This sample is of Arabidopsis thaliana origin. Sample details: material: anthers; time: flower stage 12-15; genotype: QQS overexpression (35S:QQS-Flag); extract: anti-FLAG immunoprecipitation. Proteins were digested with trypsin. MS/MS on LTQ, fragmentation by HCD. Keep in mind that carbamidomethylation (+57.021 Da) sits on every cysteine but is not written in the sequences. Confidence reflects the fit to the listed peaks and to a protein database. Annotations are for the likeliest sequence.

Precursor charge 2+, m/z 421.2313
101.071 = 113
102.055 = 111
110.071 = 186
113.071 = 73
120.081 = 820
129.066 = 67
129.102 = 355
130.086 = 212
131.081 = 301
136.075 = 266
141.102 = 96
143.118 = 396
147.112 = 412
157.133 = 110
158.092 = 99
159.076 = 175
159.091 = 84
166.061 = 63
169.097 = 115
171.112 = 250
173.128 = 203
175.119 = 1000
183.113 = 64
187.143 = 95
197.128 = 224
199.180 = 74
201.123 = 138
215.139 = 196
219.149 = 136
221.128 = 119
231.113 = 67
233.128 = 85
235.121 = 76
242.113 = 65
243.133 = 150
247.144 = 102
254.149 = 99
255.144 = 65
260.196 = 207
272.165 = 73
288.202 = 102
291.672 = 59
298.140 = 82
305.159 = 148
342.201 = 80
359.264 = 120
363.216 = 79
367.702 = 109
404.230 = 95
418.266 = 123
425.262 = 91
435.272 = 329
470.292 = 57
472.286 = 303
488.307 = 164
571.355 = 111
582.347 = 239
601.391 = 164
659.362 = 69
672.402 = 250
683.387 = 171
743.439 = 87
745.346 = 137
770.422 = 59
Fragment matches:
ion	m/z
y1 +R	175.12
y2 +L	288.20
y3 +F	435.27
y4 +F	582.35
y4^2	291.67
y5 +T	683.39
y5^2	342.20
y6 +S	770.42
b2 +AS	159.08
y1-NH3	158.09
b3-H2O	242.11
a2	131.08
imm(F)	120.08
Proposed sequence: ASTFFLR - 99%
PTMs: none
Elemental formula: C40H60N10O10
Mass error: -1.6 ppm
Bonds covered: 6 of 6
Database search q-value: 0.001
Stretches of unproven order: none